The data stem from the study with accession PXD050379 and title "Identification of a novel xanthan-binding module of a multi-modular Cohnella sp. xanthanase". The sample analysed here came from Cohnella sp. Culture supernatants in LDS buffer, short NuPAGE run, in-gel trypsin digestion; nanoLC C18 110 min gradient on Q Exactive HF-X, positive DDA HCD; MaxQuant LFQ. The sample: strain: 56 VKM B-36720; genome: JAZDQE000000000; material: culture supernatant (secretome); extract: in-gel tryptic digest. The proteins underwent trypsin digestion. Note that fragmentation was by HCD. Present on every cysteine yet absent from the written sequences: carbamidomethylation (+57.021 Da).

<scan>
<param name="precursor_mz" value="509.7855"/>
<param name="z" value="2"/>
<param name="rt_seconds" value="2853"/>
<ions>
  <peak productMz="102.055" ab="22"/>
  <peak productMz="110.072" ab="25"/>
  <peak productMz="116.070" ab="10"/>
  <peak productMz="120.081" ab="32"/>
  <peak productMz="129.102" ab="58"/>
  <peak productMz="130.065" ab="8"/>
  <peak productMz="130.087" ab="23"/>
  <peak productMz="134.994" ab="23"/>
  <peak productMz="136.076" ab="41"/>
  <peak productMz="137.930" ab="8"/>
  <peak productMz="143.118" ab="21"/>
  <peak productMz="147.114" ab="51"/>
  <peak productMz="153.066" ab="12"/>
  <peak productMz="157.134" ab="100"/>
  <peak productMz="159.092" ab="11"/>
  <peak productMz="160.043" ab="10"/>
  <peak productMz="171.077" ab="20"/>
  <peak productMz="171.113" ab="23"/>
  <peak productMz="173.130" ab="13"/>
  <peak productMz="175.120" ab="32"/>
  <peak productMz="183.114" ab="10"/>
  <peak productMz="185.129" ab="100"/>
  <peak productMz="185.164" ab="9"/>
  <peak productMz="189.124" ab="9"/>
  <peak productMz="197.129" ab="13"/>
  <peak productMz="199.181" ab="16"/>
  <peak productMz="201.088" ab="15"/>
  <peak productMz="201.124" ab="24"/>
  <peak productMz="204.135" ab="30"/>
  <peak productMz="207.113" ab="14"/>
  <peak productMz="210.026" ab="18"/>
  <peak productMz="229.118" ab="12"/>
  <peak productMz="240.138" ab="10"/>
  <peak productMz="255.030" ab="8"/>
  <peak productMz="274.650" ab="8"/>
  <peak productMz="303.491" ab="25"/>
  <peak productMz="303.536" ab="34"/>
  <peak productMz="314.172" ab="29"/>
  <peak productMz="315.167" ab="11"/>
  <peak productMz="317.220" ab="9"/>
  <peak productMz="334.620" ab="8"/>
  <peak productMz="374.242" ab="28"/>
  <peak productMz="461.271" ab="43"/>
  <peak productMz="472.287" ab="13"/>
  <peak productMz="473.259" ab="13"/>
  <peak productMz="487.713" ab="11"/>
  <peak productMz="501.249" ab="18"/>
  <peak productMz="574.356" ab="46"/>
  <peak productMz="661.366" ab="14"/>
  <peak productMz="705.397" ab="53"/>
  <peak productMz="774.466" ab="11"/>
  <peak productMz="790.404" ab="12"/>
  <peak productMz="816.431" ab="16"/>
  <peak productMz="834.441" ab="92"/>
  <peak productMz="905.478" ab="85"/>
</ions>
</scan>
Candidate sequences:
#1 IAEMLSGLGK | confident, 99%
Modifications: none; Monoisotopic mass: 1017.5529 Da; Precursor mass error: +3.5 ppm; Bonds covered: 9 of 9; From protein: Aminotransferase class I/II-fold pyridoxal phosphate-dependent enzyme (KB449_05360, A0ABT6TDI4); Protein positions: 19-28; Measured neutral mass: 1017.556 Da; Residues whose order the peaks leave open: none
Peak identities: imm(E) (102.055); y(1)-H2O (129.102); y(1)-NH3 (130.087); int GL-CO (143.118); y(1) (147.114); a(2) (157.134); int GL (171.113); int LS-CO (173.130); int LS-H2O (183.114); b(2) (185.129); int AE (201.088); int LS (201.124); y(2) (204.135); b(3) (314.172); int SGLG (315.167); y(3) (317.220); y(4) (374.242); y(5) (461.271); y(6) (574.356); y(7) (705.397); y(8)-H2O (816.431); y(8) (834.441); y(9) (905.478)